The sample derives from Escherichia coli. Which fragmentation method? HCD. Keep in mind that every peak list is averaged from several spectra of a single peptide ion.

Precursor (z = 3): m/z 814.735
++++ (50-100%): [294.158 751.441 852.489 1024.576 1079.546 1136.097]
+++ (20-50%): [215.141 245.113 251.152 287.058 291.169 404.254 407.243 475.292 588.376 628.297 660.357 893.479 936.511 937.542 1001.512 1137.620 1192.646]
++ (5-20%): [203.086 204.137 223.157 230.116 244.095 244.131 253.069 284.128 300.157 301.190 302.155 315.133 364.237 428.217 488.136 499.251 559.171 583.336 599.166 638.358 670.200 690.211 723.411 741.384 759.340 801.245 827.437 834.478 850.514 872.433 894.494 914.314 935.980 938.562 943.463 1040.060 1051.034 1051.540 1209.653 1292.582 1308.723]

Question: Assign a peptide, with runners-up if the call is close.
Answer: AIDQAELM[Oxidation]ADCQISSVYLALSGK
Assignment confidence: 99%

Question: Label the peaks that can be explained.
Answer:
y(2)	204.137
y(3)	291.169
b(3)	300.157
DQA internal	315.133
y(4)	404.254
b(4)	428.217
y(5)	475.292
b(5)	499.251
y(6)	588.376
b(6)	628.297
b(7)	741.384
y(7)	751.441
y(8)	850.514
y(9)	937.542
y(10)	1024.576

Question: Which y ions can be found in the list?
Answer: y2, y3, y4, y5, y6, y7, y8, y9 and y10.

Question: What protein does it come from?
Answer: Cell division protein FtsA (ftsA, P0ABH0), residues 64 to 86.

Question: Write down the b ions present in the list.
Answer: b3, b4, b5, b6 and b7.

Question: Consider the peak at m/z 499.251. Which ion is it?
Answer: The signal at m/z 499.251 corresponds to b(5), namely the first 5 residues (AIDQA), charge 1+.